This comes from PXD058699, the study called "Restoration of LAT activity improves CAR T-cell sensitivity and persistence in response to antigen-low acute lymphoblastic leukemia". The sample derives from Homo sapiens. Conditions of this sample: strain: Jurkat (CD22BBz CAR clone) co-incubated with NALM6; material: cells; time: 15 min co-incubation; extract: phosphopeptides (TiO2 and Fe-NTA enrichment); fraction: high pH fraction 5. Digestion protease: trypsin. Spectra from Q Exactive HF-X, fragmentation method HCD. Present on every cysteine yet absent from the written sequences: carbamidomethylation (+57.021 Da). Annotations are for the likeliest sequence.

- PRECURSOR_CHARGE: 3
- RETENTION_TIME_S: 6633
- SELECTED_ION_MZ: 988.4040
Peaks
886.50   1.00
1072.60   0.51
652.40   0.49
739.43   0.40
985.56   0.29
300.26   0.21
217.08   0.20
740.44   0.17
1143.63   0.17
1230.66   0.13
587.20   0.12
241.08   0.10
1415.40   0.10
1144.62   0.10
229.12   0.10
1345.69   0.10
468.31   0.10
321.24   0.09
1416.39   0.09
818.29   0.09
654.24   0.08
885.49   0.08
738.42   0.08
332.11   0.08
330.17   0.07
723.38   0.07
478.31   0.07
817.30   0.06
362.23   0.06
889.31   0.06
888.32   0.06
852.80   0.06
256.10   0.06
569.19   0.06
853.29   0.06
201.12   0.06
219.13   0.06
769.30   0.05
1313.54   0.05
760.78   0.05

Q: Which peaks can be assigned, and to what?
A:
321.24	y3 +GLK(+4)
468.31	y4 +F
652.40	y6 +PS
739.43	y7 +S
886.50	y8 +F
985.56	y9 +V
1072.60	y10 +S
1143.63	y11 +A
1230.66	y12 +S
1345.69	y13 +D
217.08	b2 +SE
332.11	b3 +D
817.30	b7
587.20	b6-H3PO4
760.78	b13-H3PO4^2+
818.29	b14-H3PO4^2+

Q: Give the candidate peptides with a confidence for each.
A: {"SEDDS(ph)AK(+4)FDS(ph)NEEDSASVFSPSFGLK(+4)": 0.98}

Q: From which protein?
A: DNA topoisomerase 2-beta (TOP2B, Q02880), residues 1457 to 1482.

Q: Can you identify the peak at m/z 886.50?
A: m/z 886.50 is y8: the last 8 residues (FSPSFGLK), charge 1+.

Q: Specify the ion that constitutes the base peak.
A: Ion y8 is the peak at m/z 886.50: the last 8 residues (FSPSFGLK), charge 1+.